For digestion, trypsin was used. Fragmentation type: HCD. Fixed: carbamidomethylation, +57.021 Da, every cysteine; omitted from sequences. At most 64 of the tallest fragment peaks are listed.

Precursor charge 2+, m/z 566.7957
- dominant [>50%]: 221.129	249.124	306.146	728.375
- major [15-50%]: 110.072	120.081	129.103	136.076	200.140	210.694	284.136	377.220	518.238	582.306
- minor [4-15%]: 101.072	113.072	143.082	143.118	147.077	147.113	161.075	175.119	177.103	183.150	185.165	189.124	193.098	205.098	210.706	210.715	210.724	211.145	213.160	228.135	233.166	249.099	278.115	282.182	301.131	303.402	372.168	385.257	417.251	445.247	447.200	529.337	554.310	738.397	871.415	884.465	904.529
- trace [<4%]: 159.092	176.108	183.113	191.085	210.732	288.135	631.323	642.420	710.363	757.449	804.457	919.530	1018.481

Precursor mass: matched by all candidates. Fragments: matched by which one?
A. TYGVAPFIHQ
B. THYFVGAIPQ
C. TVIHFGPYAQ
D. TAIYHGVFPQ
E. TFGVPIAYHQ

Answer: E (TFGVPIAYHQ). Matched ions (b and y): 2 for A, 1 for B, 1 for C, 1 for D and 9 for E.

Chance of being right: 99%
Peak identities:
- a2, 221.13
- b3, 306.15
- y6, 728.38
- b2, 249.12
- y2, 284.14
- imm. F, 120.08
- imm. Y, 136.08
- internal-PIAYH, 582.31
- imm. H, 110.07
- y4, 518.24
- y3, 447.20
- y8, 884.47
- internal-PIA, 282.18
- internal-YH, 301.13
- internal-PI-CO, 183.15
- internal-PI, 211.15
- y1, 147.08
- internal-FG-CO, 177.10
- internal-PIAY, 445.25
- imm. Q, 101.07
- internal-AYH, 372.17
- internal-FG, 205.10
- b3-H2O, 288.14
- y5, 631.32